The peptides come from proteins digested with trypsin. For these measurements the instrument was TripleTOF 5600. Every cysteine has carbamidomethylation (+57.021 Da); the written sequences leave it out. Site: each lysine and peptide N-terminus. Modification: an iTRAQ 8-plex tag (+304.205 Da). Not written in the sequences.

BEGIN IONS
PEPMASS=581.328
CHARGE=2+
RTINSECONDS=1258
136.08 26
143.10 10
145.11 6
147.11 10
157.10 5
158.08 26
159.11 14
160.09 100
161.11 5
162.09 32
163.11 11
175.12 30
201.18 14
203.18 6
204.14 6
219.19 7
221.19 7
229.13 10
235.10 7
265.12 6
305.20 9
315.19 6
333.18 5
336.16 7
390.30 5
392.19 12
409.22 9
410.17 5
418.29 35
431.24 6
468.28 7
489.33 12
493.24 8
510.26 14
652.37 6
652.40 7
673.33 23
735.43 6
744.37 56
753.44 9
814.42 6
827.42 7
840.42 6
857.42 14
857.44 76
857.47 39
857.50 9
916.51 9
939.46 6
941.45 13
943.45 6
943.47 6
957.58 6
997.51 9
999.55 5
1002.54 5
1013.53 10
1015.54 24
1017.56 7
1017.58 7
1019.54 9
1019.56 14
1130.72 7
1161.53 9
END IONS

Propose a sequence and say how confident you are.
IAYTYAR
Assignment confidence: 99%
Close rivals: -

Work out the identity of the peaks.
175.12 -> y1 +R, 409.22 -> y3 +YA, 510.26 -> y4 +T, 673.33 -> y5 +Y, 744.37 -> y6 +A, 418.29 -> b1 +I, 489.33 -> b2 +A, 652.40 -> b3 +Y, 753.44 -> b4 +T, 916.51 -> b5 +Y, 229.13 -> y2-NH3, 392.19 -> y3-NH3, 493.24 -> y4-NH3, 735.43 -> b4-H2O, 390.30 -> a1, 336.16 -> internal AYT, 136.08 -> imm. Y

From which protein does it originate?
Lon protease homolog, mitochondrial (Lonp1, Q8CGK3), residues 805 to 811.

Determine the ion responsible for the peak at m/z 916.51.
At m/z 916.51: b5, corresponding to the first 5 residues (IAYTY), charge 1+.